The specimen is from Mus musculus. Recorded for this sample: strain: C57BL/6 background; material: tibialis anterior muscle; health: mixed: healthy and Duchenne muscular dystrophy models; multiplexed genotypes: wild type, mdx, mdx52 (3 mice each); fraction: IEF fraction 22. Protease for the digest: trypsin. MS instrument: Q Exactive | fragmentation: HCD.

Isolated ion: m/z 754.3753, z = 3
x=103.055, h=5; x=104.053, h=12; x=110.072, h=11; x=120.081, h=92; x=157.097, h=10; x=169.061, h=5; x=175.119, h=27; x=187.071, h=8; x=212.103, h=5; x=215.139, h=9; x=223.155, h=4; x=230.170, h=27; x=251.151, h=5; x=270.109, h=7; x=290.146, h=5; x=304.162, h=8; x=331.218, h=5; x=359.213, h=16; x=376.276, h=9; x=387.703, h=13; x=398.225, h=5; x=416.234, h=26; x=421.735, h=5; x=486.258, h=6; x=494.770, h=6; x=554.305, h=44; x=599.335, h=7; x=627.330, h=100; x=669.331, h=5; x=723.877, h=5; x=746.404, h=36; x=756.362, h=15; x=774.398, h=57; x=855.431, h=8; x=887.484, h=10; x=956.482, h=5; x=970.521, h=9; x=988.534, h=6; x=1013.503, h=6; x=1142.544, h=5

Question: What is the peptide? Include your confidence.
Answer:
1. [TMT6plex]-EGPNFITMEGTVSDHIER - 99%

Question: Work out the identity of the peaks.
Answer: 175.119 is y_1, 304.162 is y_2, 554.305 is y_4, 669.331 is y_5, 756.362 is y_6, 855.431 is y_7, 956.482 is y_8, 1013.503 is y_9, 1142.544 is y_10, 359.213 is b_1, 416.234 is b_2, 627.330 is b_4, 774.398 is b_5, 887.484 is b_6, 988.534 is b_7, 398.225 is b_2-H2O, 970.521 is b_7-H2O, 331.218 is a_1, 599.335 is a_4, 746.404 is a_5, 169.061 is int EG-H2O, 187.071 is int EG, 212.103 is int PN, 215.139 is int IT, 223.155 is int HI-CO, 251.151 is int HI, 104.053 is imm(M), 110.072 is imm(H), 120.081 is imm(F), 230.170 is intact tag

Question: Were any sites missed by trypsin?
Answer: Zero.

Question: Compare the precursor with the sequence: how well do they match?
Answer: A theoretical m/z of 754.3738 puts the error at +1.9 ppm.